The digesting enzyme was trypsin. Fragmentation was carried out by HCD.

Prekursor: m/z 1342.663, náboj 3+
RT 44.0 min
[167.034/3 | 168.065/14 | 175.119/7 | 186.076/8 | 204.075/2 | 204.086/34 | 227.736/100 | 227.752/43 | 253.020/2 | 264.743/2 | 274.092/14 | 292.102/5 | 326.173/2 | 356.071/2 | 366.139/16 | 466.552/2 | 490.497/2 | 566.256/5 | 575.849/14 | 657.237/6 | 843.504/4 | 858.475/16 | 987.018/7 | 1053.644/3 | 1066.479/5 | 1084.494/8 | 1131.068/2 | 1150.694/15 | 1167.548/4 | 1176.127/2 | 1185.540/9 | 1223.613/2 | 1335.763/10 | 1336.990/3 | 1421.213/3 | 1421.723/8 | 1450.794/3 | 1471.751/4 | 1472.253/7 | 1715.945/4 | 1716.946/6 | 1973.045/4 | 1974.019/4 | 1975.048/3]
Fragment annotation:
175.119  y1
843.504  y8
1053.644  y10
1150.694  y11
575.849  y11^2+
1335.763  y13
1450.794  y14
1715.945  y17
858.475  y17^2+
1973.045  y19
987.018  y19^2+
1131.068  y21^2+
1421.213  y27^2+
1471.751  y28^2+
1084.494  b11
1185.540  b12
1066.479  b11-H2O
1336.990  precursor-NH3^3+
326.173  int. PDL
566.256  int. PPAN(deam)GQ
1421.723  y27^2+ M+1
1472.253  y28^2+ M+1
1716.946  y17 M+1
Best candidate: EGTPDTGQQAVTPDLALAC(cam)QPC(cam)PPAN(deam)GQPPLGSLQALVR
Certainty: 90%
Modifications: carbamidomethylation on C19, carbamidomethylation on C22 and deamidation on N26
Monoisotopic mass: 4024.9623 Da
Matched intensity: 35%
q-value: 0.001
Order taken from the database: E1-V11, P13-A18, C19-Q20, P21-C22, P23-A25, G27-Q28, P30-L31, G32-V38